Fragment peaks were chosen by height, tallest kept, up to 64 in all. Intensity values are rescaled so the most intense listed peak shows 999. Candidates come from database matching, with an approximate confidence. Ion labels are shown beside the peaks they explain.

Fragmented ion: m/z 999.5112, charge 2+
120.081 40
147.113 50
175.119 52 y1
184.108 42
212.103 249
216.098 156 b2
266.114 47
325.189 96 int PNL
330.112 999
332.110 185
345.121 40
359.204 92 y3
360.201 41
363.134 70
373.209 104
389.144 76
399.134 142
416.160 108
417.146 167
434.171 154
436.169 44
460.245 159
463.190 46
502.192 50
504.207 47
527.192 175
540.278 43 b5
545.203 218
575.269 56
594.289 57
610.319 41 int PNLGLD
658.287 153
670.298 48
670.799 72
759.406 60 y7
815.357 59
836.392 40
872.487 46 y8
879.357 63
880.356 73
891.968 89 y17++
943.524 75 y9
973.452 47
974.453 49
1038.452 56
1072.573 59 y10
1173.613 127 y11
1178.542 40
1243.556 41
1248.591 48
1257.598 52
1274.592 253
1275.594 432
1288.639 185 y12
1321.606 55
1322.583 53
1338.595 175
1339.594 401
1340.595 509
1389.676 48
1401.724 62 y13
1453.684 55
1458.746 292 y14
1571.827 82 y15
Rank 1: TNPNLGLDTEALS(fo)LATPSR
Match confidence: likely, 80%
Competing matches: TNPNLGLDTEALSLAT(fo)PSR, unlikely, 5%
The site of the modification is ambiguous.
Observed mass: 1997.008 Da

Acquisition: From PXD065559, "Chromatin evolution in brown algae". The study surveys histone post-translational modifications across brown algae and an outgroup to trace chromatin evolution. Histones from fertile gametophytes of several species were profiled by mass spectrometry to identify modifications, alongside ChIP-seq and RNA-seq. Conditions of this sample: organism: Undaria pinnatifida; medium: Provasoli enriched seawater; extract: acid-extracted histones, in-gel trypsin digest; method: Orbitrap Astral, data-dependent acquisition. enzyme=trypsin. Tandem mass spectra were obtained by HCD.